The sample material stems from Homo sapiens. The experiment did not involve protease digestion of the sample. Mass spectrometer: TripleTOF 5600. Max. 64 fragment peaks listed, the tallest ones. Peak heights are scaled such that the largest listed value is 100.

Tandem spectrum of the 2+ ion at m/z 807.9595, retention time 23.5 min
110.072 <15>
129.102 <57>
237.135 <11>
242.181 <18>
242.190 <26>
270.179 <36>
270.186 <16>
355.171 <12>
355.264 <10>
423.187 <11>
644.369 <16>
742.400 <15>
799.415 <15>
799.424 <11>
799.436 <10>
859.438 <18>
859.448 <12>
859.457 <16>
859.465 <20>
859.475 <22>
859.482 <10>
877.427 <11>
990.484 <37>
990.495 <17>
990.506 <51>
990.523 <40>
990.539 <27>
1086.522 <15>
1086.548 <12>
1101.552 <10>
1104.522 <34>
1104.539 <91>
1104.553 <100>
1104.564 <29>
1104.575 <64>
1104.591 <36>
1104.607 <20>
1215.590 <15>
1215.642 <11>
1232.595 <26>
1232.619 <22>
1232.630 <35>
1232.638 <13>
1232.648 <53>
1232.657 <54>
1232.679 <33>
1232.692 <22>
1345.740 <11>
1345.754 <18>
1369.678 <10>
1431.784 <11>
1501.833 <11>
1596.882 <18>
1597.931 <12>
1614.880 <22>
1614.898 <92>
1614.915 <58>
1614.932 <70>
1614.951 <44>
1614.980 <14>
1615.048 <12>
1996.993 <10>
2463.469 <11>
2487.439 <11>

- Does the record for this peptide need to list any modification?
  No, there is none to report.

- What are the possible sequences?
  IGVLKNMSQRIGGEL
Match confidence: 99%

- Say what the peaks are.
  - a3, 242.190
- b3, 270.179
- y6, 644.369
- b14(2+), 742.400
- p-NH3(2+), 799.436
- y8, 859.465
- y9, 990.506
- y10-H2O, 1086.548
- y10, 1104.553
- y11-NH3, 1215.590
- y11, 1232.638
- y12, 1345.740
- y14, 1501.833
- p, 1614.898

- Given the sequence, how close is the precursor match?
  Using the theoretical m/z of 807.9534, one obtains an error of +7.5 ppm.